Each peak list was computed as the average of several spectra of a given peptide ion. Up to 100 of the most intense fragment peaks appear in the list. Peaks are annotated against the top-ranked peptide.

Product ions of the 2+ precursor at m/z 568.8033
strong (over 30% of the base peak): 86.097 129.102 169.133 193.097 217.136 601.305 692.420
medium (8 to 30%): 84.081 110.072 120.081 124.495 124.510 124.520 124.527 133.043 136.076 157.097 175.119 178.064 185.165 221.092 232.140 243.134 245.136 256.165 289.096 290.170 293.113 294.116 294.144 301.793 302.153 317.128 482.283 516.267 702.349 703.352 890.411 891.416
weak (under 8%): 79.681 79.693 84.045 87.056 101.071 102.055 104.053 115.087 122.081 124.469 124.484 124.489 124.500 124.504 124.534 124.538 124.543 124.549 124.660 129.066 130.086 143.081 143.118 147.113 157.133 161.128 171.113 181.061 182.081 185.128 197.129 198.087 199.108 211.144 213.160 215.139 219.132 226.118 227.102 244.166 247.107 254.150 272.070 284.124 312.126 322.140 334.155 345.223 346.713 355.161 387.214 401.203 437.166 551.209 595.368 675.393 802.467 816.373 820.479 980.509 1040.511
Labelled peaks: 175.119 (y1 +R) | 232.140 (y2 +G) | 345.223 (y3 +L) | 482.283 (y4 +H) | 595.368 (y5 +L) | 692.420 (y6 +P) | 346.713 (y6^2) | 820.479 (y7 +Q) | 980.509 (y8 +C(cam)) | 157.097 (b2 +GV) | 317.128 (b3 +C(cam)) | 675.393 (y6-17) | 129.102 (a2) | 84.045 (imm. Q-17) | 86.097 (imm. L/I) | 101.071 (imm. Q) | 110.072 (imm. H) | 133.043 (imm. C(cam))
Top candidate: GVC(cam)QPLHLGR, 0.99
PTMs: carbamidomethylation on C3
Molecular formula: C48H81N17O13S
Intensity explained: 32%
Source protein: Proofreading thioesterase EntH (entH, P0A8Y8)
Protein positions: 100-109

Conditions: The sample is from Escherichia coli. MS2 fragmentation method: HCD.